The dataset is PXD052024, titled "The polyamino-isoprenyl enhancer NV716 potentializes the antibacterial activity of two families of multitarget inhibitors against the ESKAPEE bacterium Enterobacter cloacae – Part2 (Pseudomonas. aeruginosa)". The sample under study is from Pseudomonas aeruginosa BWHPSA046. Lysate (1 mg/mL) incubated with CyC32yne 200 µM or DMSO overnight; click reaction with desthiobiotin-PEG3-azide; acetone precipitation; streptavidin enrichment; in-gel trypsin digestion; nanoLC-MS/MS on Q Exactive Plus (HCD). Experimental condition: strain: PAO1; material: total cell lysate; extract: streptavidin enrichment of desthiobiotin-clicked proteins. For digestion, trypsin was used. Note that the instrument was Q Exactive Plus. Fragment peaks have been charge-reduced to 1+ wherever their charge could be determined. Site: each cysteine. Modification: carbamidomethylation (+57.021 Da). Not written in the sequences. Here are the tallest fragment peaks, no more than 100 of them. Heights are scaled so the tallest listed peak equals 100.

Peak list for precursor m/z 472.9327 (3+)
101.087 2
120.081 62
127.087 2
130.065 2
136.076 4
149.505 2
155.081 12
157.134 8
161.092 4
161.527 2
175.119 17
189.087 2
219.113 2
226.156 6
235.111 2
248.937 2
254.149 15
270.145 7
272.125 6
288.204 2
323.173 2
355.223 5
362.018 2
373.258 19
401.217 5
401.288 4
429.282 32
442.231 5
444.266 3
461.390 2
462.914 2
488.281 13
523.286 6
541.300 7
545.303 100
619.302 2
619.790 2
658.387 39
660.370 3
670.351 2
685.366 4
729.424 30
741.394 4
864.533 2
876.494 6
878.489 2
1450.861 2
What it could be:
1. TSVPGVFAIGDVVR: 99%
Modified residues: none
Theoretical neutral mass: 1415.7773 Da
Error: -0.7 ppm
Explained intensity: 78%
Backbone bonds with an ion: 9 of 13
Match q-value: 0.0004
Source protein: Dihydrolipoyl dehydrogenase (lpdG, Q9I3D1)
Location: 309-322
Order taken from the database: T1-S2, V3-G5
Identified fragments: 120.081 (imm(F)), 127.087 (int(PG-CO)), 155.081 (int(PG)), 161.092 (a2), 175.119 (y1), 189.087 (b2), 219.113 (int(FA)), 254.149 (int(VPG)), 270.145 (b3-H2O), 272.125 (int(GDV)), 373.258 (y3), 401.217 (int(PGVF)), 442.231 (b5), 488.281 (y4), 523.286 (b6-H2O), 541.300 (b6), 545.303 (y5), 658.387 (y6), 670.351 (b7-H2O), 729.424 (y7), 741.394 (b8-H2O), 876.494 (y8)